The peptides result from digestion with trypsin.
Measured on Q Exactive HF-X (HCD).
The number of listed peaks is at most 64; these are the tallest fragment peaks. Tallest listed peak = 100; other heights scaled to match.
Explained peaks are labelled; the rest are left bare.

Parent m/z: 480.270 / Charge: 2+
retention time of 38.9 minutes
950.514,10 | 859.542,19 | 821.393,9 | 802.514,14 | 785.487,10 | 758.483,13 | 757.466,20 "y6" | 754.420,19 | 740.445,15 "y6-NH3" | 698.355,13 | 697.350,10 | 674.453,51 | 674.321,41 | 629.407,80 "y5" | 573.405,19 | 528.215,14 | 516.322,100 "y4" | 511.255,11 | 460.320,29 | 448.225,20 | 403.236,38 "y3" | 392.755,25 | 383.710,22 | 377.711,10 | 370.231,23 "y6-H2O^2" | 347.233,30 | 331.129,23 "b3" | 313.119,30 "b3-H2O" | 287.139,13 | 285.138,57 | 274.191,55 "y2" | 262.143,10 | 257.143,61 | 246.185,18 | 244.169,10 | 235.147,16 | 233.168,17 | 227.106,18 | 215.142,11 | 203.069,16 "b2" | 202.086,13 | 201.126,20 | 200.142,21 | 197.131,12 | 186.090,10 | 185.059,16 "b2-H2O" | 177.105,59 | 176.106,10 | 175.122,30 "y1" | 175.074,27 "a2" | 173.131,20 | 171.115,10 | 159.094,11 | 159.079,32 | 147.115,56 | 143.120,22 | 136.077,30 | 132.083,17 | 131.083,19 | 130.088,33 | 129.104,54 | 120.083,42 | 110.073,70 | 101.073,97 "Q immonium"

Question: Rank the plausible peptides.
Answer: DSQIIEVR [99%]
Probable co-eluting peptide: TGQTILTVK/2 at m/z 480.80, with y1 147.115, b2 159.079, y2 246.185, b3 287.139, y3 347.233, y4 460.320, y5 573.405, y6 674.453, y7 802.514, y8 859.542